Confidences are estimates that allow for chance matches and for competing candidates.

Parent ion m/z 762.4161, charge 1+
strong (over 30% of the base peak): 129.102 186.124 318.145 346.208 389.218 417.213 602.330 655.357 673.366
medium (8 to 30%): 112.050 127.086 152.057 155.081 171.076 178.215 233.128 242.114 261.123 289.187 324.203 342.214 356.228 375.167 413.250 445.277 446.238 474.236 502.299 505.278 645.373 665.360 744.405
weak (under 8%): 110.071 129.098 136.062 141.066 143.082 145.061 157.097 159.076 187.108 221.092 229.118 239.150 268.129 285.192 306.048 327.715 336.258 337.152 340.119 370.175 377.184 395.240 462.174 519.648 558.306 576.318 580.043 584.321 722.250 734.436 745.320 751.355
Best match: PYGVGKAA (0.99)
Elemental formula: C35H55N9O10
Monoisotopic mass: 761.4072 Da
Bonds covered: 7 of 7
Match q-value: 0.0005
Source protein: Dehydrogenase/reductase SDR family member 1 (DHRS1, Q96LJ7)
Position in protein: 162-169
Matched peaks:
* 129.102 = internal GV-CO
* 143.082 = y2-H2O
* 157.097 = internal GV
* 186.124 = internal GK
* 221.092 = internal YG
* 233.128 = a2
* 261.123 = b2
* 285.192 = internal VGK
* 289.187 = y3
* 318.145 = b3
* 342.214 = internal GVGK
* 346.208 = y4
* 356.228 = internal VGKA
* 377.184 = internal YGVG
* 389.218 = a4
* 417.213 = b4
* 445.277 = y5
* 446.238 = a5
* 474.236 = b5
* 502.299 = y6
* 584.321 = b6-H2O
* 602.330 = b6
* 645.373 = a7
* 655.357 = b7-H2O
* 665.360 = y7
* 673.366 = b7
* 744.405 = p-H2O

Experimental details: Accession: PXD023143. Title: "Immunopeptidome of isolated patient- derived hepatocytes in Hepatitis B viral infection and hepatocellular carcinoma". Sample origin: Homo sapiens. Sample conditions: extract: HLA-I bound peptides (immunoprecipitation). These peptides were analyzed without prior protease digestion. Peptides were fragmented with HCD and the spectra were recorded on Orbitrap Fusion Lumos.